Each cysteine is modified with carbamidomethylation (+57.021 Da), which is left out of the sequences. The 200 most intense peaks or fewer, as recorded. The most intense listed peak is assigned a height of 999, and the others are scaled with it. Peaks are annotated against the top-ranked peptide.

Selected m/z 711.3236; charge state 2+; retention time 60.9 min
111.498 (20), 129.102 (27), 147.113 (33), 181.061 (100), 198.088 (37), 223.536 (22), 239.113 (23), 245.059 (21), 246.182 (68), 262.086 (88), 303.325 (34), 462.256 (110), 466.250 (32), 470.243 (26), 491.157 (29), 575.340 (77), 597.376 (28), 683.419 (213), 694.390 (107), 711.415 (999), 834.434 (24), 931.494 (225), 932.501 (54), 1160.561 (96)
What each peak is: 129.10 = y1-H2O+, 147.11 = y1+, 198.09 = b2-CH4SO+, 245.06 = b2-NH3+, 246.18 = y2+, 262.09 = b2+, 462.26 = y4+, 466.25 = y8++, 470.24 = int PCVI, 491.16 = b4+, 575.34 = y5+, 834.43 = y7+, 931.49 = y8+, 932.50 = y8+ isotope, 1160.56 = y10+
Possible identities:
1. NM[Oxidation]DNPCVISEVK (confidence 99%)
Chemical formula: C57H96N16O22S2 | Error: -0.0 ppm | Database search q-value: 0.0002 | Protein: Phosphomannomutase/phosphoglucomutase (NAMH_1240, B9L5J5) | Observed mass: 1420.633 Da

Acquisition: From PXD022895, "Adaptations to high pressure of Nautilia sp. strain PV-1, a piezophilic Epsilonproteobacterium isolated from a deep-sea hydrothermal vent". The sample was sourced from Nautilia sp. PV-1. The study examines how hydrostatic pressure affects protein expression in a piezophilic, thermophilic, chemolithoautotrophic deep-sea vent bacterium. Cells were grown in a high-pressure continuous culture at high pressure (20 MPa) and low pressure, and in low-pressure batch culture, and compared by label-free spectral-counting proteomics with two biological and two technical replicates. The sample: strain: PV-1; material: cells; genome: NZ_CP026530. The protein sample was treated with trypsin for digestion. Measurements were performed with Q Exactive HF as the instrument.